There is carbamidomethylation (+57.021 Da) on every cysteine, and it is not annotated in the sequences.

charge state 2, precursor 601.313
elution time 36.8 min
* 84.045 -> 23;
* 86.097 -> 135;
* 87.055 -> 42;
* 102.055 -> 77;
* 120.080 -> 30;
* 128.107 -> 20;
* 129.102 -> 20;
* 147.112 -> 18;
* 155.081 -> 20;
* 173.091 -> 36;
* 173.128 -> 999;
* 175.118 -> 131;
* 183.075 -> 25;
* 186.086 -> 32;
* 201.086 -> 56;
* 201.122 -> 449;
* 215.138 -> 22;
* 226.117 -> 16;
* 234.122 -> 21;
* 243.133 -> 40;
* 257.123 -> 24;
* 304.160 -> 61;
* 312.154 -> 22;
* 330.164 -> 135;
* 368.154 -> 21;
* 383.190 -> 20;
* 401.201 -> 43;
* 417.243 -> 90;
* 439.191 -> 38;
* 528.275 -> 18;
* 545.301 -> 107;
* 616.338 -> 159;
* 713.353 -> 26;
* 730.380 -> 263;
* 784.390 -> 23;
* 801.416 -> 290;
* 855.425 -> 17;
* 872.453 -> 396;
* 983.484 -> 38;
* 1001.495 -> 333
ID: SLEAANAQLER (high, 99%)
Chemical formula: C49H84N16O19; Matched intensity: 95%; Protein match: Keratin 97 (LOC115578798, A0A671TRP5); Protein positions: 88-98; Species: Sparus aurata; Precursor neutral mass: 1200.611 Da; Order not fixed by the main ion series: S1-L2
Peak labels:
* 84.045 -> 23 "immonium E-H2O";
* 86.097 -> 135 "immonium L/I";
* 87.055 -> 42 "immonium N";
* 102.055 -> 77 "immonium E";
* 120.080 -> 30 "?";
* 128.107 -> 20 "?";
* 129.102 -> 20 "?";
* 147.112 -> 18 "?";
* 155.081 -> 20 "?";
* 173.091 -> 36 "int. EA-CO";
* 173.128 -> 999 "a2";
* 175.118 -> 131 "y1";
* 183.075 -> 25 "int. EA-H2O";
* 186.086 -> 32 "int. AN";
* 201.086 -> 56 "int. EA";
* 201.122 -> 449 "b2";
* 215.138 -> 22 "int. LE-CO";
* 226.117 -> 16 "?";
* 234.122 -> 21 "?";
* 243.133 -> 40 "int. LE";
* 257.123 -> 24 "int. AAN";
* 304.160 -> 61 "y2";
* 312.154 -> 22 "b3-H2O";
* 330.164 -> 135 "b3";
* 368.154 -> 21 "?";
* 383.190 -> 20 "b4-H2O";
* 401.201 -> 43 "b4";
* 417.243 -> 90 "y3";
* 439.191 -> 38 "?";
* 528.275 -> 18 "y4-NH3";
* 545.301 -> 107 "y4";
* 616.338 -> 159 "y5";
* 713.353 -> 26 "y6-NH3";
* 730.380 -> 263 "y6";
* 784.390 -> 23 "y7-NH3";
* 801.416 -> 290 "y7";
* 855.425 -> 17 "y8-NH3";
* 872.453 -> 396 "y8";
* 983.484 -> 38 "y9-H2O";
* 1001.495 -> 333 "y9"

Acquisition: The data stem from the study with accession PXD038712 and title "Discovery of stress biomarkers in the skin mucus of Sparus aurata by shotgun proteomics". Sample organism: Sparus aurata. Digested with trypsin. The mass spectrometer was Q Exactive.